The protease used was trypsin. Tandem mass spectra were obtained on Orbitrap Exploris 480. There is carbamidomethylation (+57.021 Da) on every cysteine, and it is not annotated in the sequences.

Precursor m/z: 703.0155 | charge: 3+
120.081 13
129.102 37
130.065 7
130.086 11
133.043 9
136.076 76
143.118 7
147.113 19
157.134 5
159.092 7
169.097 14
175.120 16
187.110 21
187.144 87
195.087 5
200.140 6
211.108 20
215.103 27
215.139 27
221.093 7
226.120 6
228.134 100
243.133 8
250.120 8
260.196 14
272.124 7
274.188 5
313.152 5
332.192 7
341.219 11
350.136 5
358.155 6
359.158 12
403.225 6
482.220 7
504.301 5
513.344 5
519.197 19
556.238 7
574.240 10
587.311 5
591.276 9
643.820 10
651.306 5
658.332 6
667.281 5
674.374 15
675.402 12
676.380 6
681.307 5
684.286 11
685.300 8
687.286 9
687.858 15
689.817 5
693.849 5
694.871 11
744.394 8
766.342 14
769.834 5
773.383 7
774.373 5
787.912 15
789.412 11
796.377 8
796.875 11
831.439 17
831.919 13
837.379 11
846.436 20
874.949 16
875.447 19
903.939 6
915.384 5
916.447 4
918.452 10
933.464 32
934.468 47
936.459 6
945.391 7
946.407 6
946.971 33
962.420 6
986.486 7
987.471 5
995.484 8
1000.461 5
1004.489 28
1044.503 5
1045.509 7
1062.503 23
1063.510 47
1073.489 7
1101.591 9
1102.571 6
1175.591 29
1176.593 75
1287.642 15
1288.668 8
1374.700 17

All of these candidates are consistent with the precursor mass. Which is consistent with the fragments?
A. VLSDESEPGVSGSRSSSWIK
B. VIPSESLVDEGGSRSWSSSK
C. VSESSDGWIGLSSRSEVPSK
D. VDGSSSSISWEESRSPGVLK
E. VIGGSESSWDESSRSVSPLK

D

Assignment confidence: very high
Fragment matches: y1-H2O+ (129.102) | y1-NH3+ (130.086) | y1+ (147.113) | imm(W) (159.092) | a2+ (187.110) | b2+ (215.103) | y2+ (260.196) | b3+ (272.124) | b4+ (359.158) | y5+ (513.344) | y12++ (687.858) | y13++ (744.394) | y14++ (787.912) | y15++ (831.439) | b16-H2O++ (837.379) | y16++ (874.949) | y16++ isotope (875.447) | y17++ (918.452) | y18++ (946.971) | y19-H2O++ (995.484) | y19++ (1004.489) | y10+ (1101.591) | y12+ (1374.700)